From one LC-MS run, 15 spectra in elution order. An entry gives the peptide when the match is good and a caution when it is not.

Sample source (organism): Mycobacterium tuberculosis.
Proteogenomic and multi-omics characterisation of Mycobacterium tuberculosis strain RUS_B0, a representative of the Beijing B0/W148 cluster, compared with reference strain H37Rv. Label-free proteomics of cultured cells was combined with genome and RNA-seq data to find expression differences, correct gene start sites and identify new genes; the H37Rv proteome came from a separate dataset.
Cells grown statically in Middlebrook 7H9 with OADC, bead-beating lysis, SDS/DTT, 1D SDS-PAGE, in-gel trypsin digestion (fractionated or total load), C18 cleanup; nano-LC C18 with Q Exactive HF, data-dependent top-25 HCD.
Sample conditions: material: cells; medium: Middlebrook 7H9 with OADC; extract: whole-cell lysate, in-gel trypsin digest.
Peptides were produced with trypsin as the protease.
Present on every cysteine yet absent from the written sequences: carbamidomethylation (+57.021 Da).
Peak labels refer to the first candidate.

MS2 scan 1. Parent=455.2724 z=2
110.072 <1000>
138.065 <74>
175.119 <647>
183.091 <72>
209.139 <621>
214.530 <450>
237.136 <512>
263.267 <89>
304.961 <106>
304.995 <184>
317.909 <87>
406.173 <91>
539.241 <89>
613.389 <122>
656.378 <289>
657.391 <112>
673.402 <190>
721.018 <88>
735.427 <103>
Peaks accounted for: [(175.119, "y1 +R"), (673.402, "y5"), (237.136, "b2 +HV"), (735.427, "b6"), (656.378, "y5-NH3"), (209.139, "a2"), (110.072, "immonium H")]
ID: HVTQLRR 0.65

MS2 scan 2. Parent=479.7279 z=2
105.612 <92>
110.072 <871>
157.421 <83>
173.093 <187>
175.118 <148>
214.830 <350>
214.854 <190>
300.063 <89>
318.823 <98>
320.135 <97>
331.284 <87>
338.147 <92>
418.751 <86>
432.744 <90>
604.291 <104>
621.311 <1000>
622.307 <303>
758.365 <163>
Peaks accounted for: [(175.118, "y1 +R"), (621.311, "y5"), (758.365, "y6 +H"), (338.147, "b3 +AEH"), (604.291, "y5-NH3"), (320.135, "b3-H2O"), (173.093, "a2"), (110.072, "immonium H")]
ID: AEHGQFNR 0.90
Formula: C40H59N15O13
From protein: 4,5:9,10-diseco-3-hydroxy-5,9,17-trioxoandrosta-1(10),2-diene-4-oate hydrolase (hsaD, P9WNH5)
Order taken from the database: A1-E2, G4-N7

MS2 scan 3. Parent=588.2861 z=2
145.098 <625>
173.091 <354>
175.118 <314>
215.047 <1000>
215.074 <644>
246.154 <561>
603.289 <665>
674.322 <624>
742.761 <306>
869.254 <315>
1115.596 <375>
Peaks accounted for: [(175.118, "y1 +R"), (246.154, "y2 +A"), (603.289, "y6"), (674.322, "y7 +A"), (173.091, "b2 +TA"), (145.098, "a2")]
ID: TATDLAGGQDAR 0.90
Formula: C46H78N16O20
From protein: Phenolphthiocerol/phthiocerol polyketide synthase subunit C (ppsC, P96202)
Order taken from the database: T1-A2, T3-L5, G7-D10

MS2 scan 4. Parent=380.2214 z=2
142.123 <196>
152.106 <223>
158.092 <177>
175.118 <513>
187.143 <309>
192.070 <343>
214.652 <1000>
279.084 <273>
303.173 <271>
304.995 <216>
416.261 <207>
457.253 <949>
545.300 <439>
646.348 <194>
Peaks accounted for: [(175.118, "y1 +R"), (303.173, "y3 +AG"), (416.261, "y4 +L"), (545.300, "y5 +E"), (646.348, "y6 +T"), (158.092, "y1-NH3"), (187.143, "a2")]
ID: LTELAGR 0.99
Formula: C32H58N10O11
Order taken from the database: A5-G6

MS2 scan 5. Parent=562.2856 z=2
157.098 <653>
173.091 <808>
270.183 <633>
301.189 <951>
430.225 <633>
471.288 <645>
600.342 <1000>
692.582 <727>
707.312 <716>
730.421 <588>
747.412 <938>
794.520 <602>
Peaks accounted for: [(707.312, "y6"), (157.098, "b2 +GV"), (270.183, "b3 +L")]
ID: GVLFSEESQK 0.90
Formula: C49H78N12O18
From protein: Probable biotin-dependent acyl-coenzyme A carboxylase beta2 subunit (accD2, O86318)
Order taken from the database: G1-V2, S5-K10

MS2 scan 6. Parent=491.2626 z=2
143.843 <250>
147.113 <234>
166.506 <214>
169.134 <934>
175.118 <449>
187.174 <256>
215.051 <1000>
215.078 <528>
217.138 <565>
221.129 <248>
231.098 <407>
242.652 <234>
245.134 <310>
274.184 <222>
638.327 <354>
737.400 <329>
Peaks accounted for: [(175.118, "y1 +R"), (638.327, "y6"), (737.400, "y7 +V"), (245.134, "b2 +LM"), (217.138, "a2")]
ID: LMVYSAAAR 0.90
Formula: C43H72N12O12S
From protein: Probable acyl-CoA dehydrogenase FadE25 (fadE25, P9WQG1)
Order taken from the database: L1-M2, Y4-A8

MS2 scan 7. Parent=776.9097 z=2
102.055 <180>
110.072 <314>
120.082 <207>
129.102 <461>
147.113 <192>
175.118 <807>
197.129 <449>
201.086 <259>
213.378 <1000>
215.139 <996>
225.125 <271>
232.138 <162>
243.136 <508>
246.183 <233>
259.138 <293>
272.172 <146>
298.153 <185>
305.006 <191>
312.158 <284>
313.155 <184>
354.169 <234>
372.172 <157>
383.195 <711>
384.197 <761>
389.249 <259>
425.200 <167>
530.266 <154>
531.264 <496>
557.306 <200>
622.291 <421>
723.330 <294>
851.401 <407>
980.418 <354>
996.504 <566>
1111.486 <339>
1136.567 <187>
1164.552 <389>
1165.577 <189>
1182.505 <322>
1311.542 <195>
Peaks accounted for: [(175.118, "y1 +R"), (389.249, "y3 +IT"), (996.504, "y8"), (243.136, "b2 +LE"), (557.306, "b5 +SAR"), (1164.552, "b10"), (259.138, "y2-NH3"), (225.125, "b2-H2O"), (312.158, "b3-H2O"), (383.195, "b4-H2O"), (215.139, "a2"), (1136.567, "a10"), (102.055, "immonium E"), (120.082, "immonium F")]
ID: LESARPYAFEITR 0.90
Formula: C70H109N19O21
From protein: ATP synthase gamma chain (atpG, P9WPU9)
Order taken from the database: L1-E2, S3-R5, P6-E10, I11-T12
Another precursor seems to contribute: ELEAMEQTGGFEGR/2 at m/z 777.35, with y2 232.138, b3 372.172, y6 622.291, y8 851.401, y10 1111.486

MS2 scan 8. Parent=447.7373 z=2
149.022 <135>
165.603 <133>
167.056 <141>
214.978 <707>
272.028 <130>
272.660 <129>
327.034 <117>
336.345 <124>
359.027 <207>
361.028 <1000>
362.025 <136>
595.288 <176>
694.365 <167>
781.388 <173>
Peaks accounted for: [(595.288, "y5"), (694.365, "y6 +V"), (781.388, "y7 +S")]
ID: ISVFGSER 0.90
Formula: C39H63N11O13
Order taken from the database: F4-R8

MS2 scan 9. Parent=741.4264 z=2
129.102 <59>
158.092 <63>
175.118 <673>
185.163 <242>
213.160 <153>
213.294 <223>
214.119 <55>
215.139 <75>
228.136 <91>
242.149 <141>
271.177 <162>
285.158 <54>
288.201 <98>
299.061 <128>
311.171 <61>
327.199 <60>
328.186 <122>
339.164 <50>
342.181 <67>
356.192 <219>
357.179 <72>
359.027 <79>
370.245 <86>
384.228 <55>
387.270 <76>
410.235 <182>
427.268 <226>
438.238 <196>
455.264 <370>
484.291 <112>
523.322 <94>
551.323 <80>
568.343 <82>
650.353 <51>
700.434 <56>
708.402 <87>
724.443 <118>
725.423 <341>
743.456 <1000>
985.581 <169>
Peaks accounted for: [(175.118, "y1 +R"), (228.136, "b3 +LGG"), (285.158, "b4 +G"), (342.181, "b5 +G"), (455.264, "b6 +L"), (568.343, "b7 +L"), (158.092, "y1-NH3"), (427.268, "a6"), (384.228, "internal-LAQA")]
ID: LGGGGLLAQAGALLDR 0.90
Formula: C64H112N20O20
From protein: Acyl-CoA dehydrogenase FADE34 (bbsG_1, A0A654TGA0)
Order taken from the database: L1-G3, A8-D15

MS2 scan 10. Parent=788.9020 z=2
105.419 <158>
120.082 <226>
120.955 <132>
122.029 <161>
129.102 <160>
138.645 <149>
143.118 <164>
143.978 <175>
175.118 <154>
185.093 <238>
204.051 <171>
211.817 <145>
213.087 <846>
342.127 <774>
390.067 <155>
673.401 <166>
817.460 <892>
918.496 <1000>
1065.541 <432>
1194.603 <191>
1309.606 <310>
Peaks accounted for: [(175.118, "y1 +R"), (673.401, "y6"), (817.460, "y8 +GS"), (918.496, "y9 +T"), (1194.603, "y11 +EF"), (143.118, "a2"), (213.087, "internal-PD"), (342.127, "internal-PDE"), (120.082, "immonium F")]
ID: GLPDEFTGSGLTNLR 0.90
Formula: C68H109N19O24
From protein: Oxygen sensor histidine kinase response regulator DevS/DosS (devS, P9WGK3)
Order taken from the database: G1-D4, E5-F6, G8-S9, G10-L14

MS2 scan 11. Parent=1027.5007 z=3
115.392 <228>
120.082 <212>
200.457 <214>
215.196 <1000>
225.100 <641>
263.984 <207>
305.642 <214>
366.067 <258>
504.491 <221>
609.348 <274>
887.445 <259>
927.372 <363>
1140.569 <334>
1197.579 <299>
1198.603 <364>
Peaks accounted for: [(609.348, "y5"), (887.445, "y7 +YD"), (1140.569, "y10 +PGV"), (1197.579, "y11 +G"), (225.100, "b2 +SH"), (927.372, "b8"), (120.082, "immonium F")]
ID: SHMEVLDDLNAIGFANGVGPGVYDIHSPR 0.60

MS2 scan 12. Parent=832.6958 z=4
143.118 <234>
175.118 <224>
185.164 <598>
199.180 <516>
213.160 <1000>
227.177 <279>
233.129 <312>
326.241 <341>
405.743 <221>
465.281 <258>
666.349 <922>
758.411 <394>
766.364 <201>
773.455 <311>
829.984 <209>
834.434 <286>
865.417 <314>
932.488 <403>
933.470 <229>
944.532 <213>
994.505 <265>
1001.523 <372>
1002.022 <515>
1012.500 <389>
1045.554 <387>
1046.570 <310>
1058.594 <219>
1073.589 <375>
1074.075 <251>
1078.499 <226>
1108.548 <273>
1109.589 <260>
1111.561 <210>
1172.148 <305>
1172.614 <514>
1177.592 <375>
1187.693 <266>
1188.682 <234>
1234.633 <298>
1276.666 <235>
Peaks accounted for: [(175.118, "y1 +R"), (405.743, "y6(2+)"), (1001.523, "y28(3+)"), (213.160, "b2 +VL"), (326.241, "b3 +I"), (1109.589, "b22-NH3(2+)"), (185.164, "a2")]
ID: VLIVGQDPYPTPGHAVGLSFSVAPDVRPWPR 0.60

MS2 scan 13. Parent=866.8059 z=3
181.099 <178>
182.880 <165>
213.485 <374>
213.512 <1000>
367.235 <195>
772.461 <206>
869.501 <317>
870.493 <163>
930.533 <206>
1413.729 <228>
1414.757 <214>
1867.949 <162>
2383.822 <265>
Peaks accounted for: [(772.461, "y6"), (869.501, "y7 +P"), (1413.729, "y11"), (367.235, "internal-PLGV")]
ID: YQPLGVILAVMPWNFPLWQAVR 0.60

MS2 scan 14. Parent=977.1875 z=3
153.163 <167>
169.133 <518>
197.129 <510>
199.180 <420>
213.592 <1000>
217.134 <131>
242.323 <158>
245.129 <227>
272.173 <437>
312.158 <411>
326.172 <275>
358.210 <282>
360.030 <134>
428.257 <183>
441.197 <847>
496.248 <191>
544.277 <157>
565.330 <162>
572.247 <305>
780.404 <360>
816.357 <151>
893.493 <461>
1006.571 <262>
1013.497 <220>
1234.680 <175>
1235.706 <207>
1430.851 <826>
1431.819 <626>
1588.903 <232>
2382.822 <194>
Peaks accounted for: [(272.173, "y2 +PR"), (428.257, "y4 +GV"), (565.330, "y5 +H"), (780.404, "y7 +NT"), (893.493, "y8 +L"), (1006.571, "y9 +I"), (1234.680, "y11 +DI"), (1588.903, "y15"), (199.180, "a2"), (326.172, "internal-PVE"), (358.210, "internal-PFL"), (441.197, "internal-PVED"), (544.277, "internal-PFLAD")]
ID: ILPVEDMPFLADGTPVDIILNTHGVPR 0.90
Formula: C133H213N33O39S
From protein: DNA-directed RNA polymerase subunit beta (rpoB, P9WGY9)
Order taken from the database: I1-D12, G13-V16, D17-I18, N21-T22, G24-V25, P26-R27

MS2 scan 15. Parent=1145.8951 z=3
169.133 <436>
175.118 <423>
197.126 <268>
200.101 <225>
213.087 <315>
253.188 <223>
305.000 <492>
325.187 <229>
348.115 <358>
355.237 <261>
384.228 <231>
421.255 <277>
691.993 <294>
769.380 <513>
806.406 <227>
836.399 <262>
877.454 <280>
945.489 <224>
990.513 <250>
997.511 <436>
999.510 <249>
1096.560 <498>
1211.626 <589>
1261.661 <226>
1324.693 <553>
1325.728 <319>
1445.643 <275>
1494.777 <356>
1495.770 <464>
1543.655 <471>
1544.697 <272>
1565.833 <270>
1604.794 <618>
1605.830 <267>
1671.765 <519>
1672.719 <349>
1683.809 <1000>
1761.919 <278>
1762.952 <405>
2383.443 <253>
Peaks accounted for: [(175.118, "y1 +R"), (836.399, "y8"), (1096.560, "y10 +FL"), (1683.809, "y15"), (806.406, "b7"), (877.454, "b8 +A"), (1261.661, "b12"), (1495.770, "b14 +YA")]
ID: HDIQQLAALGDVYADAAPDLFDFLDSSVTTAR 0.90
Formula: C152H231N39O52
Order taken from the database: H1-A7, L9-V12, Y13-A14, D15-A17, P18-D22, F23-L24, D25-A31